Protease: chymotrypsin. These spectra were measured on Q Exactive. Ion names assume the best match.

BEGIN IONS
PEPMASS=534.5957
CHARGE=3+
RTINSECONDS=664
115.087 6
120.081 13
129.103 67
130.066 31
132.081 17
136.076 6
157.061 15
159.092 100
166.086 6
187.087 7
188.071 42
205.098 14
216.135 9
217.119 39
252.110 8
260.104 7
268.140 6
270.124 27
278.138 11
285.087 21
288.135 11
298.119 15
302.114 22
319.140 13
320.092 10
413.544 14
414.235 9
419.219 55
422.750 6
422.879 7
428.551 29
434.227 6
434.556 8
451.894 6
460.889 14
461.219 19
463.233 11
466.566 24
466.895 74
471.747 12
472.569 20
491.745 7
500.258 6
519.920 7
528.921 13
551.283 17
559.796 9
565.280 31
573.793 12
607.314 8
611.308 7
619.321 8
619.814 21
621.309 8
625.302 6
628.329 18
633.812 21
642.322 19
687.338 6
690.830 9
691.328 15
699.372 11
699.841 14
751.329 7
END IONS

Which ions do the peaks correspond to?
* 205.098 = y1 +W
* 319.140 = y2 +N
* 414.235 = b7++
* 471.747 = b8++ +D
* 500.258 = b9++ +G
* 573.793 = b10++ +F
* 642.322 = b11++ +H
* 187.087 = y1-H2O
* 302.114 = y2-NH3
* 463.233 = b8-NH3++
* 491.745 = b9-NH3++
* 565.280 = b10-NH3++
* 633.812 = b11-NH3++
* 690.830 = b12-NH3++
* 528.921 = p-NH3+++
* 120.081 = imm. F
* 159.092 = imm. W

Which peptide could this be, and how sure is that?
RRGATERDGFHNW - 99%

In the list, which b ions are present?
b7, b8, b9, b10 and b11.

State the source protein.
Putative Vitamin B12 transporter BtuB (NITMOv2_1830, A0A0K2GBC1), residues 220 to 232.

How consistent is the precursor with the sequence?
Computed m/z 534.5942, giving +2.8 ppm error.

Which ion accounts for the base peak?
The identity of the m/z 159.092 peak is imm. W: the immonium ion of tryptophan.